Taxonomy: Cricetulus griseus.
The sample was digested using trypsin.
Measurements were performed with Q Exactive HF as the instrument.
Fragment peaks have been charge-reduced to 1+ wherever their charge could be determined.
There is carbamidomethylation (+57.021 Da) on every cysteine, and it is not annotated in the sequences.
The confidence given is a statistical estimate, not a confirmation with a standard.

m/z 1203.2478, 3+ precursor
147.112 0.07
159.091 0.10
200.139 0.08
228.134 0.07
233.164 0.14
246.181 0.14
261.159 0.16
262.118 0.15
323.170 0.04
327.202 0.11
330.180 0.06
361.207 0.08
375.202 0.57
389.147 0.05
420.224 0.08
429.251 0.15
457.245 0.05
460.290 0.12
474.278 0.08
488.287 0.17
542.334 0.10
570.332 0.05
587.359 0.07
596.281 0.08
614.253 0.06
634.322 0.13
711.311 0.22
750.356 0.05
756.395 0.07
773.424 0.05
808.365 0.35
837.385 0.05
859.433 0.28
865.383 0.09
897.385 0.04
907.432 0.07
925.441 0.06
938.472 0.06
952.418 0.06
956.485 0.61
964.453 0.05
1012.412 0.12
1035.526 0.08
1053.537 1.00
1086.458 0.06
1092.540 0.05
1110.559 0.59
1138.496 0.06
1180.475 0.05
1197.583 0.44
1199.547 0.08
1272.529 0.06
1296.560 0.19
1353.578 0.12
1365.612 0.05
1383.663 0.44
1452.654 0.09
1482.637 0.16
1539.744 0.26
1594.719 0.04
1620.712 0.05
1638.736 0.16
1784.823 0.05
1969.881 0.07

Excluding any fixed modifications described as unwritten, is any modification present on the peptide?
No.

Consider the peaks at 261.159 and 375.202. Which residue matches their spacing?
The gap amounts to 114.043; the matching residue is asparagine (N) at residue mass 114.043.

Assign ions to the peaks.
y9+ 1053.537, y8+ 956.485, y10+ 1110.559, b3+ 375.202, y11+ 1197.583, y12+ 1383.663, y7+ 859.433, PPQCID internal 711.311, b4+ 488.287, b2+ 261.159, FN internal 262.118, a2+ 233.164, y2+ 246.181, y5+ 634.322, a4+ 460.290, NLV internal 327.202, immonium W 159.091, PPPQ internal 420.224, y3+ 361.207, PPQCI internal 596.281, NL-CO internal 200.139, y9-H2O+ 1035.526, NL internal 228.134, b7-NH3+ 756.395, b5+ 587.359, y1+ 147.112, y8-H2O+ 938.472, b16+ 1784.823, y10-H2O+ 1092.540, b7+ 773.424, b5-NH3+ 570.332, CID internal 389.147, PPQ internal 323.170

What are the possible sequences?
1. LFNLVGEPSIHCTSNDGQVGVWSGPPPQCIDVK: 99%

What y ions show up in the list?
y1, y2, y3, y5, y7, y8, y9, y10, y11 and y12.

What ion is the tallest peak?
m/z 1053.537 is y9+: the last 9 residues (PPPQCIDVK), charge 1+.

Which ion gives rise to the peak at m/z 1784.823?
m/z 1784.823 is assigned as b16+, that is, the first 16 residues (LFNLVGEPSIHCTSND), charge 1+.

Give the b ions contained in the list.
b2, b3, b4, b5, b7 and b16.